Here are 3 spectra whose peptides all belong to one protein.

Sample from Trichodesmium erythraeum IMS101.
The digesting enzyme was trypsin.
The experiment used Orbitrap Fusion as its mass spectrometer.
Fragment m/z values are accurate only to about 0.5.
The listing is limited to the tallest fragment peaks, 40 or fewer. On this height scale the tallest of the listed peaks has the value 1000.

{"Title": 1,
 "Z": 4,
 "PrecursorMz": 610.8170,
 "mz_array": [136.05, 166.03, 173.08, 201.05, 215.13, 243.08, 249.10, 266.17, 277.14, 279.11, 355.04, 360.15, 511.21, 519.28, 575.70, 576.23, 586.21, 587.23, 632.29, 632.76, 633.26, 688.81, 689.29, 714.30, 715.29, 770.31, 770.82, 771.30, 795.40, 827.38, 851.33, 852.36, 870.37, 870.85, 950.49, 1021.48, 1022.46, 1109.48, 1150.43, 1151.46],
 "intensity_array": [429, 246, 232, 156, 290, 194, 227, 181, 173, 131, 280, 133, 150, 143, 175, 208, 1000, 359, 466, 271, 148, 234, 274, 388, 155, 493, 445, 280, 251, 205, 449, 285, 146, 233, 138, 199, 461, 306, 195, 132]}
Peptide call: IEGADSQSLYLLEAVHKPEGQR (very high, 99%)
Marked peaks: 586.21 is y5; 770.31 is y13++; 632.29 is y11++; 851.33 is y7; 136.05 is imm(Y); 714.30 is y6; 587.23 is y5 iso1; 215.13 is a2; 852.36 is y7 iso1; 689.29 is y12++; 795.40 is b15++; 870.85 is y15++; 827.38 is y14++; 1021.48 is y9; 1150.43 is y10; 243.08 is b2; 575.70 is y10++; 715.29 is y6 iso1; 511.21 is y9++; 950.49 is y8; 360.15 is y3; 1151.46 is y10 iso1

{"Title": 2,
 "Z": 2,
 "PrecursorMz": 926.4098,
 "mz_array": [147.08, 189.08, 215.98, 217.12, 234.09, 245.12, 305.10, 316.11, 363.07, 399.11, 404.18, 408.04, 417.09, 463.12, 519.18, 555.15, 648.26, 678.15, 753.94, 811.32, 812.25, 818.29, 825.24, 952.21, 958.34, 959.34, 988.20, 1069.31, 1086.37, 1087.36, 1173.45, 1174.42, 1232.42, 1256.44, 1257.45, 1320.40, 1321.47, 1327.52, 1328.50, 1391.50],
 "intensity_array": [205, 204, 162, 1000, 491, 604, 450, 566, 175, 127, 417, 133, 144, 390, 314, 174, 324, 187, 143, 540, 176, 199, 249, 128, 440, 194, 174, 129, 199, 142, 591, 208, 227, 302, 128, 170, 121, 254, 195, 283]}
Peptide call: SEPFAM(ox)SQFYEDVASK (very high, 99%)
Marked peaks: 217.12 is b2; 1173.45 is y10; 811.32 is y7; 234.09 is y2; 305.10 is y3; 958.34 is y8; 404.18 is y4; 648.26 is y6; 519.18 is y5; 1391.50 is y12; 1174.42 is y10 iso1; 147.08 is y1; 189.08 is a2; 818.29 is y14++; 1086.37 is y9; 959.34 is y8 iso1; 812.25 is y7 iso1; 1320.40 is y11; 215.98 is y2-H2O; 1087.36 is y9 iso1; 1069.31 is y9-NH3; 1321.47 is y11 iso1

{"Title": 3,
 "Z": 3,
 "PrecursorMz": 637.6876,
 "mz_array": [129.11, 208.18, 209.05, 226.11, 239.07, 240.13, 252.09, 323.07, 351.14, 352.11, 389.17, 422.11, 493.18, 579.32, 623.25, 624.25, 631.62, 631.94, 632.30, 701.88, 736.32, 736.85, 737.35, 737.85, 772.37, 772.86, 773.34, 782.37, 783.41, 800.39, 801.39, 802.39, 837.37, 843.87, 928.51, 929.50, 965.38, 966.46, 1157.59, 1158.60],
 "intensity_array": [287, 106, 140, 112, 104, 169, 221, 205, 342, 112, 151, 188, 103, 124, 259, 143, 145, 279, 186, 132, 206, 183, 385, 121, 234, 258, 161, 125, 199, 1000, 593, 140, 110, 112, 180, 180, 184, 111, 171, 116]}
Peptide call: QPAAAAMLTQKPSNINKK (very high, 99%)
Marked peaks: 800.39 is y7; 801.39 is y7 iso1; 351.14 is b4-NH3; 631.94 is prec-H2O+++; 623.25 is b7-H2O; 772.86 is y14++; 736.32 is b8-H2O; 783.41 is y7-NH3; 422.11 is b5-NH3; 965.38 is b10-H2O; 736.85 is y13++; 928.51 is y8; 1157.59 is y10; 389.17 is y3; 209.05 is b2-NH3; 701.88 is y12++; 782.37 is y7-H2O; 579.32 is y10++; 1158.60 is y10 iso1; 843.87 is y16++; 352.11 is b4-NH3 iso1; 226.11 is b2; 966.46 is b10-H2O iso1; 837.37 is b9-H2O; 208.18 is b2-H2O; 493.18 is b6-NH3

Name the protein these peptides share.
Uncharacterized protein (Tery_4593, Q10W05).

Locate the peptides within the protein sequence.
QPAAAAMLTQKPSNINKK (5-22), SEPFAMSQFYEDVASK (233-248), IEGADSQSLYLLEAVHKPEGQR (249-270).

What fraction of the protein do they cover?
Covered: 56 of 364 residues = 15%.